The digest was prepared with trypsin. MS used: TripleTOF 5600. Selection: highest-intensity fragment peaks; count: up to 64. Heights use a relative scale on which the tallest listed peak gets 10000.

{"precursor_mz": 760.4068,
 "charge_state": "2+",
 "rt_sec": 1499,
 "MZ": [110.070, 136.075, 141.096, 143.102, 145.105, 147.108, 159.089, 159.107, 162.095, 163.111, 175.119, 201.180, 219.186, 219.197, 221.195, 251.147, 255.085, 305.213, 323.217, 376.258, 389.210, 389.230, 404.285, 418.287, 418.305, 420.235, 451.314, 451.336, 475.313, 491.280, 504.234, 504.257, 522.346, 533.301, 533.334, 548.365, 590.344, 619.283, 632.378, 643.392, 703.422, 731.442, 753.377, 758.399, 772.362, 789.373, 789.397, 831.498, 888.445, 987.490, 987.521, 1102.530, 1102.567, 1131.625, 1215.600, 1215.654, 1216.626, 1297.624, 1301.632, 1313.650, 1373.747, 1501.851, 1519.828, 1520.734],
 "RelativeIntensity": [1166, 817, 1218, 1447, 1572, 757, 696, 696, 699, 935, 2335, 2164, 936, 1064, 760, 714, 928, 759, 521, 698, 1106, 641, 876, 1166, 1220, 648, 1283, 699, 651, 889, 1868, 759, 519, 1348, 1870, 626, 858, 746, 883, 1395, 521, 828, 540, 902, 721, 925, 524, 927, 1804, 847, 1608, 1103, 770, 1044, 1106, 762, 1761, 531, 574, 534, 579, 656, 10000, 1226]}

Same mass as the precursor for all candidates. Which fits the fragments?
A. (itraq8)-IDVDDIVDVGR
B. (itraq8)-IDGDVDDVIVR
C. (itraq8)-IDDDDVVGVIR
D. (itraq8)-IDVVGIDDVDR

D.

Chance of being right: 99%
Peak identities: y1 = 175.12, intact tag = 305.21, y3 = 389.21, b1 = 418.31, y4 = 504.23, y7-NH3 = 772.36, y7 = 789.37, y8 = 888.45, y9 = 987.52, y10 = 1102.53, b8 = 1131.63, parent = 1519.83